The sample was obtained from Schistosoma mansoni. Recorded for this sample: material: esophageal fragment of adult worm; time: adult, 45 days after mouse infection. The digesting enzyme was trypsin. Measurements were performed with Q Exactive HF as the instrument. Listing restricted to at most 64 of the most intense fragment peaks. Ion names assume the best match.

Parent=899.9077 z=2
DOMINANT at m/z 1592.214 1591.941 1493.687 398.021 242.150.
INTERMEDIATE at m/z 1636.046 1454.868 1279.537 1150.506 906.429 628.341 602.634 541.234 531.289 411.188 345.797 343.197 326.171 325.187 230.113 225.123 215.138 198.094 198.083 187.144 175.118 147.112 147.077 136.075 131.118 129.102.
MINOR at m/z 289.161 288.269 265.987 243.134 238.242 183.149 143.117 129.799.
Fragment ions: 175.118 y1 +R | 289.161 y2 +N | 531.289 y4 +LE | 242.150 b2 +LQ | 343.197 b3 +T | 906.429 y7-CH4SO | 1279.537 y10-CH4SO | 225.123 b2-NH3 | 325.187 b3-H2O | 326.171 b3-NH3 | 136.075 immonium Y
Best candidate: LQTLEEDYM[Oxidation]ELENR (prob. 90%)
PTMs: oxidation on M9
Formula: C75H119N19O30S
Bond coverage: 5 of 13
Neutral mass: 1797.801 Da
Stretches of unproven order: L1-Q2, L4-E10, L11-E12